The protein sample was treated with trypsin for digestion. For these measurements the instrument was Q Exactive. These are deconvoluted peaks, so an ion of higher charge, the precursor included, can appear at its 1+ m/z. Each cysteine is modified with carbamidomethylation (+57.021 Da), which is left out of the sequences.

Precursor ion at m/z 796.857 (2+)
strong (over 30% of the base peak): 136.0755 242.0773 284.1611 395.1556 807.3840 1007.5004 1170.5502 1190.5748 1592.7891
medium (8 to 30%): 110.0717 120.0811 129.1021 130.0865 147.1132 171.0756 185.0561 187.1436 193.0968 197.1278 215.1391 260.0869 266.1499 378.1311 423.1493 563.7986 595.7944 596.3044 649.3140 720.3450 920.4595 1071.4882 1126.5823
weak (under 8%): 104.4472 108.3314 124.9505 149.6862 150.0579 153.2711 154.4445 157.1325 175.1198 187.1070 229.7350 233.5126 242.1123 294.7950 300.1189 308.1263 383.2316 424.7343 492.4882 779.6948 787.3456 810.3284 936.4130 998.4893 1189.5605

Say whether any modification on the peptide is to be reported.
No modification to report.

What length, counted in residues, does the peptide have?
Peptide length = 15 residues.

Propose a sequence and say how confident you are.
DSGYYSLSAENSTAK - 99%

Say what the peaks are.
y1-H2O 129.1021, y1-NH3 130.0865, imm Y 136.0755, y1 147.1132, b2-H2O 185.0561, b3-H2O 242.0773, b3 260.0869, a4 395.1556, b4 423.1493, y6 649.3140, y7 720.3450, y8 807.3840, y9 920.4595, y10 1007.5004, y11 1170.5502

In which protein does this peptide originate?
Titin isoform X1 (ttn.2, A0AC58GHF7), residues 17663 to 17677.